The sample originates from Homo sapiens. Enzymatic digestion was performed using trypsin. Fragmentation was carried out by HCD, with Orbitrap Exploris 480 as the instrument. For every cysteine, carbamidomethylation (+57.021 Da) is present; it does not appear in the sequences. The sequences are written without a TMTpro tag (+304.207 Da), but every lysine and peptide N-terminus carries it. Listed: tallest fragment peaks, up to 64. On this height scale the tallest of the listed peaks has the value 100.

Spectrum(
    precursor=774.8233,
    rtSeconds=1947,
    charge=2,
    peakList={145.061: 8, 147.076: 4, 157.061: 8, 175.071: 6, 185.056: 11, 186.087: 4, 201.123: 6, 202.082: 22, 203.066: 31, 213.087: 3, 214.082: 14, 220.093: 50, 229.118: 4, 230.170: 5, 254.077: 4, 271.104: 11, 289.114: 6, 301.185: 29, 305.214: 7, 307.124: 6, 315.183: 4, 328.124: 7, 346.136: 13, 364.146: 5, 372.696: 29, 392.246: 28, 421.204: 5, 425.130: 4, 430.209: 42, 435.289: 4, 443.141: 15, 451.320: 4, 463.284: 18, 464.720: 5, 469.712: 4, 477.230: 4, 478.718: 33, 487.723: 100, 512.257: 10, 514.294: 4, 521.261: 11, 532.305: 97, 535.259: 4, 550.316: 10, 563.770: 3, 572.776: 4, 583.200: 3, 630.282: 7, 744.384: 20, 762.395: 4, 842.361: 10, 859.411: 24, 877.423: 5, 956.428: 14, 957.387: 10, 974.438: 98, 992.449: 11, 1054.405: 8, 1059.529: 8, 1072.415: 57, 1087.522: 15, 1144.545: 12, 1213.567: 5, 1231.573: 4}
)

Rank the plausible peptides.
#1 SAS[+79.9663]PDDDLGSSN - 99%

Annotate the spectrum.
974.44,b7-H3PO4
532.31,b3-H3PO4
1072.42,b7
220.09,y2
203.07,y2-NH3
392.25,b1
859.41,b6-H3PO4
202.08,y2-H2O
744.38,b5-H3PO4
463.28,b2
1087.52,b8-H3PO4
443.14,internal PDDD
346.14,y4-H2O
1144.55,b9-H3PO4
842.36,b5
957.39,b6
157.06,internal SS-H2O
145.06,internal GS
1054.41,b7-H2O
305.21,tag ion
630.28,b3
307.12,y3
289.11,y3-H2O
201.12,internal DL-CO
175.07,internal SS
364.15,y4
147.08,internal SS-CO
229.12,internal DL
477.23,y5
435.29,a2
1231.57,b10-H3PO4
213.09,internal PD

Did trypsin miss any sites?
The peptide contains none.

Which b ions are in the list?
b1, b2, b3, b5, b6 and b7.